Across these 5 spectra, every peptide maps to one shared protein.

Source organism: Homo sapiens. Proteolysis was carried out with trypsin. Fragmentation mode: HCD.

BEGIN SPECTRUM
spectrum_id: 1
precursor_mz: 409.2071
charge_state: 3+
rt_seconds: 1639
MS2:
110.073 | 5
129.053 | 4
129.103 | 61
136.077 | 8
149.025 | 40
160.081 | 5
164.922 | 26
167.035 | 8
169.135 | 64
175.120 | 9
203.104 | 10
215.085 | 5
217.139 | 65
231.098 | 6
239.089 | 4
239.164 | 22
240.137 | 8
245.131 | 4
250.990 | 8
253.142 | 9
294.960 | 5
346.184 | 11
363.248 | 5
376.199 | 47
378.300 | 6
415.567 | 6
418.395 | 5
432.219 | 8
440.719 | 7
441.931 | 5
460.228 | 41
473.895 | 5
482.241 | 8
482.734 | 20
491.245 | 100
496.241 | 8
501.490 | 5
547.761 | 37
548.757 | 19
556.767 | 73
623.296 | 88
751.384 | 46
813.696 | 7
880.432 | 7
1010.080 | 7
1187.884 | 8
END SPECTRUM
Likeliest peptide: IMTEKYNGNR [99%]
Peak annotations:
136.077,imm(Y)
175.120,y1
203.104,int TE-CO
217.139,a2
231.098,int TE
245.131,b2
346.184,b3
376.199,y6(2+)
440.719,b7(2+)
460.228,y4
482.241,y8-H2O(2+)
482.734,y8-NH3(2+)
491.245,y8(2+)
547.761,y9-H2O(2+)
556.767,y9(2+)
623.296,y5
751.384,y6
880.432,b7

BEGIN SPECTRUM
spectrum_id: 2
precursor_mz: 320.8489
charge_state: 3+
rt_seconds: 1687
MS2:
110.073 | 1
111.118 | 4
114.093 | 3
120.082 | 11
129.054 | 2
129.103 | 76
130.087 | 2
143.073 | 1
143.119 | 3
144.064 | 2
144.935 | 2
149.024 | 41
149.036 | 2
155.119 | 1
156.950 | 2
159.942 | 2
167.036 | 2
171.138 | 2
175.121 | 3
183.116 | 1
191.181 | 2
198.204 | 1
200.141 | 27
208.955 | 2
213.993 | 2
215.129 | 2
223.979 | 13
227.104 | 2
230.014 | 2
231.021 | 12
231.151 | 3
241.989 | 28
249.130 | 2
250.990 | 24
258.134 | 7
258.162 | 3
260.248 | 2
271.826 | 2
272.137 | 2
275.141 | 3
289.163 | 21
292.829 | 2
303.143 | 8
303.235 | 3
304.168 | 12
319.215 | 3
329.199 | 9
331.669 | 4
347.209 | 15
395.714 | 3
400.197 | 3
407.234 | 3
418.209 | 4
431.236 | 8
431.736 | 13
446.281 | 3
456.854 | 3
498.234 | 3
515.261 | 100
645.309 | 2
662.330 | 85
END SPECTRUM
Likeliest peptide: VAKFPENR [99%]
Peak annotations:
120.082,imm(F)
143.119,a2
175.121,y1
200.141,int AK
215.129,b4-NH3(2+)
227.104,int PE
249.130,y4-H2O(2+)
258.134,y4(2+)
272.137,y2-NH3
289.163,y2
331.669,y5(2+)
347.209,int AKF
395.714,y6(2+)
400.197,y3-H2O
418.209,y3
431.236,y7(2+)
446.281,b4
498.234,y4-NH3
515.261,y4
645.309,y5-NH3
662.330,y5

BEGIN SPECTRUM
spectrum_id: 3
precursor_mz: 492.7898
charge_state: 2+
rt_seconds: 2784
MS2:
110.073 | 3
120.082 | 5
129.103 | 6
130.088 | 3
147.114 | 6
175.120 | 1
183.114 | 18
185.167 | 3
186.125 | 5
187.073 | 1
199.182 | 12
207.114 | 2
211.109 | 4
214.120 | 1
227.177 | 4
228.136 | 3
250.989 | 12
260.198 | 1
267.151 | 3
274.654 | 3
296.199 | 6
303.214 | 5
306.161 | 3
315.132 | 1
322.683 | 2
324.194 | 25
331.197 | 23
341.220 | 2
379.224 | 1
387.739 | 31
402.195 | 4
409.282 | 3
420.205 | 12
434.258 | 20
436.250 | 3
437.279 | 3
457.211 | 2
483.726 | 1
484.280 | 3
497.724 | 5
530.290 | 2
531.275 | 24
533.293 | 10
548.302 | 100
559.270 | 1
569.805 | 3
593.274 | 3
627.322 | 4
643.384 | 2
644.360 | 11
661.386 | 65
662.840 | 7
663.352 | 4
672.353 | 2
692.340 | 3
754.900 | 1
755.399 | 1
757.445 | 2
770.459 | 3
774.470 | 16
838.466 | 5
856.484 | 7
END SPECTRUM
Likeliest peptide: (pyro)-QVLLNMRK [99%]
Peak annotations:
129.103,y1-H2O
130.088,y1-NH3
147.114,y1
183.114,a2
199.182,int LL-CO
211.109,b2
227.177,int LL
228.136,int LN
274.654,y4(2+)
296.199,a3
303.214,y2
322.683,y5-NH3(2+)
324.194,b3
331.197,y5(2+)
341.220,int LLN
379.224,y6-NH3(2+)
387.739,y6(2+)
402.195,int NMR
409.282,a4
434.258,y3
437.279,b4
484.280,prec-NH3(2+)
530.290,y4-H2O
531.275,y4-NH3
548.302,y4
644.360,y5-NH3
661.386,y5
757.445,y6-NH3
774.470,y6
838.466,b7

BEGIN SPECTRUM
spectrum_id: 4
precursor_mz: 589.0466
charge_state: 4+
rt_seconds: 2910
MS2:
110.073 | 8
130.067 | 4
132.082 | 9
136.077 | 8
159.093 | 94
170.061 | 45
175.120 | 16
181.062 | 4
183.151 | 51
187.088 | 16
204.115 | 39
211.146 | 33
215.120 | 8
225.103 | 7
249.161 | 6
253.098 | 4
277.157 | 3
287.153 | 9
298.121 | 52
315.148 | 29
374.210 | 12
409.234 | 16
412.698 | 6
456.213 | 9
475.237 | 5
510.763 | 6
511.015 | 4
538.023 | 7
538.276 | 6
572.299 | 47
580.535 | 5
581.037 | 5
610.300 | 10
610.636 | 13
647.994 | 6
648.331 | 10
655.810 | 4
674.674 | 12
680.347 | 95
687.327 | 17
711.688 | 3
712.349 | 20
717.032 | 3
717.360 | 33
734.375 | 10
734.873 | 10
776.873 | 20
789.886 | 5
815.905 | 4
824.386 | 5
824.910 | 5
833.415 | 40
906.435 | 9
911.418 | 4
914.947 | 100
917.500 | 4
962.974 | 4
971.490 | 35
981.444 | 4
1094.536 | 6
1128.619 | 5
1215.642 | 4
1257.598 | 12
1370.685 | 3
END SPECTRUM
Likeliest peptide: WQPLYLEIRNESHDYPHR [99%]
Peak annotations:
110.073,imm(H)
136.077,imm(Y)
159.093,imm(W)
175.120,y1
183.151,int PL-CO
211.146,int PL
249.161,int LY-CO
277.157,int LY
287.153,a2
298.121,b2-NH3
315.148,b2
374.210,int PLY
409.234,y3
412.698,y6(2+)
456.213,y7(2+)
475.237,y11(3+)
572.299,y4
610.300,y14(3+)
610.636,y14(3+) M+1
647.994,y15(3+)
648.331,y15(3+) M+1
655.810,y10(2+)
680.347,y16(3+)
687.327,y5
712.349,y11(2+)
776.873,y12(2+)
824.386,y6
833.415,y13(2+)
906.435,y14-NH3(2+)
911.418,y7
914.947,y14(2+)
962.974,y15-NH3(2+)
971.490,y15(2+)

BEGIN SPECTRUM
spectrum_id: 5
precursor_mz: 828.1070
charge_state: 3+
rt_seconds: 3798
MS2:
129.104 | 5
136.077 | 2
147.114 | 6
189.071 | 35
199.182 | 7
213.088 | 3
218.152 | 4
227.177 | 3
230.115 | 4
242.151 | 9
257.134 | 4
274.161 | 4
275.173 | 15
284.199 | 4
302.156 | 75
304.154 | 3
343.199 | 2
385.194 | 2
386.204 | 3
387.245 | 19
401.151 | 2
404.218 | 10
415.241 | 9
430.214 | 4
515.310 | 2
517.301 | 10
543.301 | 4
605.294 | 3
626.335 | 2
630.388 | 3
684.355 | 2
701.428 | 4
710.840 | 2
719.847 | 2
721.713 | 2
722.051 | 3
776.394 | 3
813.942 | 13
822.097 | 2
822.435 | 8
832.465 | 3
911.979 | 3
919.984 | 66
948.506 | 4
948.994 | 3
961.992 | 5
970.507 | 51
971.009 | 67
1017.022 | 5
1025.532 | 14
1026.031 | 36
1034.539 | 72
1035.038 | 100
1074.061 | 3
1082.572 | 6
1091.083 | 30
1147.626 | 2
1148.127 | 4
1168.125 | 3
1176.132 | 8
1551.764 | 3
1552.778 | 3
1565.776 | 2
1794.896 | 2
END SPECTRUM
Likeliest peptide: MGLIQTPDQLRFSYMAIIEGAK [99%]
Peak annotations:
129.104,y1-H2O
136.077,imm(Y)
147.114,y1
189.071,b2
199.182,int LI-CO
213.088,int PD
218.152,y2
227.177,int LI
230.115,int QT
242.151,int IQ
274.161,a3
275.173,y3
284.199,int GLI
302.156,b3
343.199,int IQT
386.204,y4-H2O
387.245,a4
404.218,y4
415.241,b4
517.301,y5
543.301,b5
626.335,b6-H2O
630.388,y6
701.428,y7
813.942,y14(2+)
822.097,prec-H2O(3+)
822.435,prec-NH3(3+)
832.465,y8
919.984,y16(2+)
961.992,y17-NH3(2+)
970.507,y17(2+)
971.009,y17(2+) M+1
1025.532,y18-H2O(2+)
1026.031,y18-NH3(2+)
1034.539,y18(2+)
1035.038,y18(2+) M+1
1082.572,y10
1091.083,y19(2+)
1147.626,y20(2+)
1148.127,y20(2+) M+1
1176.132,y21(2+)

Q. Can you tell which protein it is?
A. Tyrosine-protein phosphatase non-receptor type 2 (PTPN2, P17706).

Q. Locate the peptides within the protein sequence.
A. WQPLYLEIRNESHDYPHR (18-35), VAKFPENR (36-43), QVLLNMRK (246-253), MGLIQTPDQLRFSYMAIIEGAK (256-277), IMTEKYNGNR (308-317).

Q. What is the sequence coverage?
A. 16% (66 of 415 residues).